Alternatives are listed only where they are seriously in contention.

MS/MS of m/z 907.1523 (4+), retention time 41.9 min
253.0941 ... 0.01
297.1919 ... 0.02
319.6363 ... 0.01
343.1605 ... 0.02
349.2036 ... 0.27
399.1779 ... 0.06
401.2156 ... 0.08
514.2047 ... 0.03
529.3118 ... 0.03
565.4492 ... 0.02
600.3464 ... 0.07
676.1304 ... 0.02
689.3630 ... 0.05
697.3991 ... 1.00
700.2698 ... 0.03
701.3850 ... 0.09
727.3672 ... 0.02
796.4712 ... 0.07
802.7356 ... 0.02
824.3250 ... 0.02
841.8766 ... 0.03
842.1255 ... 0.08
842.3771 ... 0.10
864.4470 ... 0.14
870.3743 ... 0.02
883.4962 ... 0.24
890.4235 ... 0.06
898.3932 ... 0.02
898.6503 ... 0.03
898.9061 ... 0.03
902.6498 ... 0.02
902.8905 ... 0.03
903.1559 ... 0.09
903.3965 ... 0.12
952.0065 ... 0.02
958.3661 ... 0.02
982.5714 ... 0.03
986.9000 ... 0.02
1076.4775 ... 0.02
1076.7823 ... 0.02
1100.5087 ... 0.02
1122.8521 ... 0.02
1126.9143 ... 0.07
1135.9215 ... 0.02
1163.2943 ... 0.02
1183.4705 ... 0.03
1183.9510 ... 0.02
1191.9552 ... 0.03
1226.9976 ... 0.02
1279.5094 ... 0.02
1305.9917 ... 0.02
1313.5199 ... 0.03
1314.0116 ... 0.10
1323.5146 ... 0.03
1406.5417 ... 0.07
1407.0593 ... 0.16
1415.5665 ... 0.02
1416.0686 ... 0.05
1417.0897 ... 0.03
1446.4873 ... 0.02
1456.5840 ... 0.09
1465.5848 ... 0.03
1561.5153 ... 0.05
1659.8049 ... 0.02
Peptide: FNHDGEEEEEDDDYGSRTGSISSSVSVPAKPER (prob. 90%)
Elemental formula: C149H225N43O63
Calculated monoisotopic mass: 3624.5724 Da
Precursor error: +2.1 ppm
Cleavages seen: 15 of 32
Precursor neutral mass: 3624.580 Da
Order not fixed by the main ion series: F1-N2, G5-E6, E9-D12, Y14-I21, P31-R33
Fragment ions:
253.0941 ... 0.01 <int. HD>
297.1919 ... 0.02 <int. PAK>
319.6363 ... 0.01 <?>
343.1605 ... 0.02 <?>
349.2036 ... 0.27 <y6²⁺>
399.1779 ... 0.06 <b3>
401.2156 ... 0.08 <y3>
514.2047 ... 0.03 <b4>
529.3118 ... 0.03 <y4>
565.4492 ... 0.02 <?>
600.3464 ... 0.07 <y5>
676.1304 ... 0.02 <?>
689.3630 ... 0.05 <?>
697.3991 ... 1.00 <y6>
700.2698 ... 0.03 <b6>
701.3850 ... 0.09 <?>
727.3672 ... 0.02 <y21³⁺>
796.4712 ... 0.07 <y7>
802.7356 ... 0.02 <?>
824.3250 ... 0.02 <?>
841.8766 ... 0.03 <y31⁴⁺>
842.1255 ... 0.08 <y31⁴⁺ M+1>
842.3771 ... 0.10 <y31⁴⁺ M+2>
864.4470 ... 0.14 <?>
870.3743 ... 0.02 <?>
883.4962 ... 0.24 <y8>
890.4235 ... 0.06 <?>
898.3932 ... 0.02 <?>
898.6503 ... 0.03 <?>
898.9061 ... 0.03 <?>
902.6498 ... 0.02 <prec-H2O⁴⁺>
902.8905 ... 0.03 <prec-NH3⁴⁺>
903.1559 ... 0.09 <?>
903.3965 ... 0.12 <?>
952.0065 ... 0.02 <?>
958.3661 ... 0.02 <b8>
982.5714 ... 0.03 <y9>
986.9000 ... 0.02 <?>
1076.4775 ... 0.02 <y30³⁺>
1076.7823 ... 0.02 <?>
1100.5087 ... 0.02 <?>
1122.8521 ... 0.02 <?>
1126.9143 ... 0.07 <b20-NH3²⁺>
1135.9215 ... 0.02 <?>
1163.2943 ... 0.02 <?>
1183.4705 ... 0.03 <b21-NH3²⁺>
1183.9510 ... 0.02 <?>
1191.9552 ... 0.03 <b21²⁺>
1226.9976 ... 0.02 <?>
1279.5094 ... 0.02 <?>
1305.9917 ... 0.02 <?>
1313.5199 ... 0.03 <b24-H2O²⁺>
1314.0116 ... 0.10 <b24-NH3²⁺>
1323.5146 ... 0.03 <?>
1406.5417 ... 0.07 <b26-H2O²⁺>
1407.0593 ... 0.16 <b26-NH3²⁺>
1415.5665 ... 0.02 <b26²⁺>
1416.0686 ... 0.05 <b26²⁺ M+1>
1417.0897 ... 0.03 <?>
1446.4873 ... 0.02 <b12>
1456.5840 ... 0.09 <b27-NH3²⁺>
1465.5848 ... 0.03 <?>
1561.5153 ... 0.05 <b13>
1659.8049 ... 0.02 <?>

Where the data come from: organism=Homo sapiens. Recorded for this sample: strain: U2OS; treatment: untreated; time: 0 h; extract: His10-SUMO-2 conjugate purification (denaturing). Proteins were digested with trypsin. Fragmented using HCD.